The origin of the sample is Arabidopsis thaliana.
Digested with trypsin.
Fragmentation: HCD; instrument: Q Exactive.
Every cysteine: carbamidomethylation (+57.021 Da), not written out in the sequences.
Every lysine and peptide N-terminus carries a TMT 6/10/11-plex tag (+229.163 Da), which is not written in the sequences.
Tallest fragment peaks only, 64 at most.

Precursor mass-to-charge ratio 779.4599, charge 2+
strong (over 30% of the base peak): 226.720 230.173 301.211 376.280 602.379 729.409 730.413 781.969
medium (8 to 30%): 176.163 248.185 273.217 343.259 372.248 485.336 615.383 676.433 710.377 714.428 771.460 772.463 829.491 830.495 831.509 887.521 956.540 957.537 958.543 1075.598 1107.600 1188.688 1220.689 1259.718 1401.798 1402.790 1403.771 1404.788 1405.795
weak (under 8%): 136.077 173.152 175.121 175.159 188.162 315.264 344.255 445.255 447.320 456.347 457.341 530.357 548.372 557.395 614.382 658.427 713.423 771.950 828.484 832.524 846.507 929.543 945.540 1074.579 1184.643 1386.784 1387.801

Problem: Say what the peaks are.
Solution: 376.280 -> y(1) +K, 602.379 -> y(3) +PE, 829.491 -> y(5) +VQ, 301.211 -> b(1) +A, 372.248 -> b(2) +A, 485.336 -> b(3) +I, 614.382 -> b(4) +E, 729.409 -> b(5) +D, 828.484 -> b(6) +V, 956.540 -> b(7) +Q, 713.423 -> y(4)-NH3, 273.217 -> a(1), 344.255 -> a(2), 457.341 -> a(3), 230.173 -> intact tag, 830.495 -> y(5) iso1, 831.509 -> y(5) iso2, 832.524 -> y(5) iso3

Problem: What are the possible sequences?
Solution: AAIEDVQPEK (confidence 99%)

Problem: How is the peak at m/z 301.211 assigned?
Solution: m/z 301.211 is due to b(1), that is, the first residue (A), charge 1+.